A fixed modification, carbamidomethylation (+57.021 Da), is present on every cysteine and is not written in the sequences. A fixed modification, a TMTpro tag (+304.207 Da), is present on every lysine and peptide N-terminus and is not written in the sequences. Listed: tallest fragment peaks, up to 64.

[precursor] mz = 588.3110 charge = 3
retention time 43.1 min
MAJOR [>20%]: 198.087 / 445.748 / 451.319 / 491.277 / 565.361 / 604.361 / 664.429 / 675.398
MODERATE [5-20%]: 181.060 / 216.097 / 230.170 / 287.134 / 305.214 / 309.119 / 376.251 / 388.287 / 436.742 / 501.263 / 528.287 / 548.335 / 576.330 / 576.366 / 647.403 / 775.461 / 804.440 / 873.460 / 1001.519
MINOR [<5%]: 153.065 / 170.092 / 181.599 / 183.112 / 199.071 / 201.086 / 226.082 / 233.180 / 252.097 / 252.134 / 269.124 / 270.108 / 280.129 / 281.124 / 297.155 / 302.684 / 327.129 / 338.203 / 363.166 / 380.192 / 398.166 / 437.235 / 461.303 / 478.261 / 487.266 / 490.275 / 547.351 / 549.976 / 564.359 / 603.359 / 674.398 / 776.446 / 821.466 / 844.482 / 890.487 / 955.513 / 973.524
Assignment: ADIAES[+79.9663]QVNK
How sure: 99%
Could also be: none
Elemental formula: C60[13C]14H126N15[15N]4O27P
Calculated monoisotopic mass: 1761.9159 Da
Error: -2.7 ppm
Intensity explained: 66%
Bonds covered: 8 of 9
Stretches of unproven order: S6-Q7
Matched peaks: 451.319 y1; 565.361 y2; 664.429 y3; 376.251 b1; 491.277 b2; 604.361 b3; 675.398 b4; 804.440 b5; 547.351 y2-H2O; 548.335 y2-NH3; 647.403 y3-NH3; 775.461 y4-NH3; 873.460 b6-H3PO4; 1001.519 b7-H3PO4; 576.366 a3; 776.446 a5; 201.086 int AE; 305.214 cleaved tag

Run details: Biological source: Mus musculus. Sample conditions: strain: Collaborative Cross strains (mixed in multiplex); material: heart; treatment: fasted 6 hours; extract: Fe-NTA phosphopeptide enrichment; multiplexed samples: male and female mice of 58 Collaborative Cross strains plus pooled reference. Protease for the digest: trypsin. How were the ions fragmented? By HCD.